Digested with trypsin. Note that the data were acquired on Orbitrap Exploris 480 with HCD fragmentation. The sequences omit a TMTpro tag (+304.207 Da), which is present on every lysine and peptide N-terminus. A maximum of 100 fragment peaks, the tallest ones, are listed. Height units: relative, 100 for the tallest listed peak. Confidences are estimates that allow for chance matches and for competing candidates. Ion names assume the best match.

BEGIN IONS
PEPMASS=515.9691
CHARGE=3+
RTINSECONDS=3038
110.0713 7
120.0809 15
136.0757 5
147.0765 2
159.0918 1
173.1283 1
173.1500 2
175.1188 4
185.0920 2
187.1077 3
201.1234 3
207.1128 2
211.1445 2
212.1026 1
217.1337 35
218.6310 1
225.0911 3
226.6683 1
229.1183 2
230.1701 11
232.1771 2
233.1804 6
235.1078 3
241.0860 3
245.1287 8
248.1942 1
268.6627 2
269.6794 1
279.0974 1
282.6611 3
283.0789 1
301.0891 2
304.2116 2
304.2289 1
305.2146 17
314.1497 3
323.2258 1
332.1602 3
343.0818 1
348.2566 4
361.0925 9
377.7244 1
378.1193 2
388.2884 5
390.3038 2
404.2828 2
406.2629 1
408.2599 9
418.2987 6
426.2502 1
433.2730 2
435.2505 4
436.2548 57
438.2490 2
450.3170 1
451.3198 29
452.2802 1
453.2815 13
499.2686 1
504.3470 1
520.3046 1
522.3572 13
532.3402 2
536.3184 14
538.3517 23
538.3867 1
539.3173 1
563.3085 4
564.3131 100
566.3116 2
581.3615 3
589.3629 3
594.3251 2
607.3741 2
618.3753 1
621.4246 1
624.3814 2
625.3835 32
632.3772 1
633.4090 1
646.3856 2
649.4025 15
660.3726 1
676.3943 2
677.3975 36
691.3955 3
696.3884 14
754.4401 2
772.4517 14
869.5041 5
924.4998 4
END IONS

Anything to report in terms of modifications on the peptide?
Nope.

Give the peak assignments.
ion	m/z
immonium F	120.08
int(FS-CO)	207.11
int(LP)	211.14
int(PF-CO)	217.13
int(FS)	235.11
int(PF)	245.13
y2^2	269.68
cleaved tag	305.21
int(PFS-H2O)	314.15
int(PFS)	332.16
y4-H2O^2	377.72
a1	408.26
y5-H2O^2	426.25
b1	436.25
y1	451.32
a2	536.32
y2	538.35
b2	564.31
y3-H2O	607.37
y3	625.38
a3	649.40
b3-NH3	660.37
b3	677.40
y4-H2O	754.44
y4	772.45
y5	869.50

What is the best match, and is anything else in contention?
MQLPFSSK
Est. probability: 99%
Not ruled out: none

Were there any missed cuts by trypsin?
Missed sites: 0.

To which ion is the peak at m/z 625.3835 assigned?
m/z: 625.3835 | Ion: y3 | Description: the last 3 residues (SSK), charge 1+

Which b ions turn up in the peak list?
b1, b2 and b3.

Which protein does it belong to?
Actin-related protein 5 (ACTR5, Q9H9F9), residues 276 to 283.